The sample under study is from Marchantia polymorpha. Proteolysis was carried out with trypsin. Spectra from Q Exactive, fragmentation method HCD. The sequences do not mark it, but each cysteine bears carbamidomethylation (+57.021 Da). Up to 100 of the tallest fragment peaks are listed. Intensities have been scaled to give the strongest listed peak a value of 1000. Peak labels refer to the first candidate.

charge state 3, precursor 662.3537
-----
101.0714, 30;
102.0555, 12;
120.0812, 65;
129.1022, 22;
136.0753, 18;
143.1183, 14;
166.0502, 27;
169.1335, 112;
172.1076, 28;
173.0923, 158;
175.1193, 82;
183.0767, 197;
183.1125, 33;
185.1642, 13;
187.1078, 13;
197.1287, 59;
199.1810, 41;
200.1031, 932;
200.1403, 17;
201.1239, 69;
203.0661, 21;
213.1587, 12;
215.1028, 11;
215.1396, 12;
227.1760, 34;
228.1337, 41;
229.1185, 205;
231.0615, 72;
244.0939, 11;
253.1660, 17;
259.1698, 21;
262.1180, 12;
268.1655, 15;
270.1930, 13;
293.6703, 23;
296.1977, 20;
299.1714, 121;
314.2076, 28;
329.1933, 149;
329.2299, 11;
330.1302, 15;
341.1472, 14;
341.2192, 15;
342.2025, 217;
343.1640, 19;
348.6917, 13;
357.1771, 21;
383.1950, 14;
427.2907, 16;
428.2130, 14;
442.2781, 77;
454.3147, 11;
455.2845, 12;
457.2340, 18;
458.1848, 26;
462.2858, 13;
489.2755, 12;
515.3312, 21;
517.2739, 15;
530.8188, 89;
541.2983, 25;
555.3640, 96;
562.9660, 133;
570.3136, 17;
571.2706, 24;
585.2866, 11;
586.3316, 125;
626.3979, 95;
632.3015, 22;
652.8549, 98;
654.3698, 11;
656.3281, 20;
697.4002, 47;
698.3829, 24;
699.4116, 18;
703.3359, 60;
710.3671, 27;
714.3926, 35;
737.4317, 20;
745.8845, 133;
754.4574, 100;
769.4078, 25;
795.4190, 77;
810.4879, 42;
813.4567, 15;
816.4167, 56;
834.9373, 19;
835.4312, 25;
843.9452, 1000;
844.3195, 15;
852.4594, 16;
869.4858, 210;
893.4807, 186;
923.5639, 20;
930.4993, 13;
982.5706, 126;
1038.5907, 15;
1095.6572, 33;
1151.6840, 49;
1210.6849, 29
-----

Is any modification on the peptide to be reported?
No modification to report.

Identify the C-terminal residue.
The residue is arginine (R).

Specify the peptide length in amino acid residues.
Peptide length = 17 residues.

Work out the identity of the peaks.
175.1193 [y1 +R], 515.3312 [y4 +LNI], 530.8188 [y8²⁺], 652.8549 [y10²⁺ +ED], 710.3671 [y11²⁺ +D], 745.8845 [y12²⁺ +A], 795.4190 [y13²⁺ +V], 843.9452 [y14²⁺ +P], 562.9660 [y14³⁺], 893.4807 [y15²⁺ +V], 200.1031 [b2 +AQ], 299.1714 [b3 +V], 270.1930 [y2-H2O], 834.9373 [y14-H2O²⁺], 835.4312 [y14-NH3²⁺], 183.0767 [b2-NH3], 172.1076 [a2], 169.1335 [int(VP-CO)], 197.1287 [int(VP)], 200.1403 [int(QV-CO)], 201.1239 [int(DL-CO)], 228.1337 [int(QV)], 229.1185 [int(DL)], 268.1655 [int(PVA)], 296.1977 [int(VPV)], 341.2192 [int(LNI)], 357.1771 [int(ELN)], 383.1950 [int(PVAD)], 101.0714 [immonium Q], 102.0555 [immonium E], 120.0812 [immonium F]

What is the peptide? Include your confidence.
AQVPVADEDLFRELNIR
Certainty: firm, 99%
Alternative assignments: none